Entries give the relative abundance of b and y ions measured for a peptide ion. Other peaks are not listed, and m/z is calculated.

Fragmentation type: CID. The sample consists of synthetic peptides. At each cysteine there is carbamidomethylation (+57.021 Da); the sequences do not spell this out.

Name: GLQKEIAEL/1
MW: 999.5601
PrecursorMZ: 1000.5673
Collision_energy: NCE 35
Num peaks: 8
299.171 20 b3
427.266 50 b4
556.309 220 b5
669.393 519 b6
702.403 90 y6
740.430 559 b7
830.462 40 y7
869.473 999 b8

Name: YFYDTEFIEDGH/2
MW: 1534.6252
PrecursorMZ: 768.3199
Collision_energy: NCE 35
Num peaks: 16
311.139 270 b2
474.202 90 b3
570.252 10 y5
589.229 120 b4
613.254 80 y10^2
686.788 70 y11^2
690.277 70 b5
717.320 20 y6
819.320 160 b6
846.363 20 y7
947.411 230 y8
1062.438 420 y9
1079.472 10 b8
1208.515 40 b9
1225.501 999 y10
1372.569 30 y11

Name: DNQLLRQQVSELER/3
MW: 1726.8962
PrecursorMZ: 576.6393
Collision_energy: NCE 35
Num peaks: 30
175.119 20 y1
230.077 50 b2
304.162 40 y2
317.164 30 y5^2
358.136 100 b3
366.698 20 y6^2
370.706 40 b6^2
417.246 120 y3
430.727 20 y7^2
434.735 50 b7^2
471.220 170 b4
494.757 110 y8^2
498.765 390 b8^2
546.288 100 y4
548.299 649 b9^2
584.304 70 b5
591.815 50 b10^2
629.349 400 y10^2
633.320 999 y5
656.336 40 b11^2
685.891 519 y11^2
712.878 30 b12^2
732.389 280 y6
740.405 90 b6
749.920 310 y12^2
777.400 30 b13^2
860.447 50 y7
868.464 20 b7
988.506 60 y8
996.522 20 b8

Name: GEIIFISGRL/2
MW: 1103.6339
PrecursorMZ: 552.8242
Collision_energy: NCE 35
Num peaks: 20
187.071 20 b2
288.203 20 y2
300.155 280 b3
345.224 440 y3
346.708 10 y6^2
403.250 20 y7^2
413.239 370 b4
432.257 420 y4
459.792 90 y8^2
487.277 999 b9^2
524.313 160 y9^2
545.341 150 y5
560.308 50 b5
673.392 330 b6
692.409 809 y6
760.424 310 b7
805.493 250 y7
817.445 30 b8
918.577 30 y8
973.547 170 b9

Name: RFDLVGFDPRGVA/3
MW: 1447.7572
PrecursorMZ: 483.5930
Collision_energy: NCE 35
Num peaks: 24
250.153 140 y5^2
307.666 90 y6^2
316.182 320 b5^2
344.692 190 b6^2
381.201 270 y7^2
402.246 20 y4
409.711 859 y8^2
418.227 420 b7^2
419.204 330 b3
459.246 90 y9^2
475.740 100 b8^2
499.299 719 y5
532.288 490 b4
602.317 60 b10^2
614.326 480 y6
630.828 20 b11^2
631.356 919 b5
646.835 10 y12^2
680.362 999 b12^2
688.378 410 b6
761.394 110 y7
818.416 410 y8
835.446 40 b7
950.473 60 b8

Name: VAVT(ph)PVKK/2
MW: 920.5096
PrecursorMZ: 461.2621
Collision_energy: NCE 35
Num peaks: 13
147.113 20 y1
171.113 80 b2
270.181 30 b3
275.208 20 y2
376.209 250 y6^2
411.728 999 y7^2
451.195 30 b4
471.329 120 y4
647.316 10 b6
652.343 110 y5
751.411 200 y6
775.411 30 b7
822.448 40 y7

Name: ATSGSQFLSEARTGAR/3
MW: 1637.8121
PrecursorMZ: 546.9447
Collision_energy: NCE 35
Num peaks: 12
173.092 30 b2
316.185 20 y6^2
380.707 10 y7^2
424.223 40 y8^2
480.765 30 y9^2
532.236 20 b6
554.299 60 y10^2
618.304 50 b12^2
661.844 40 y12^2
690.355 170 y13^2
733.871 999 y14^2
784.395 20 y15^2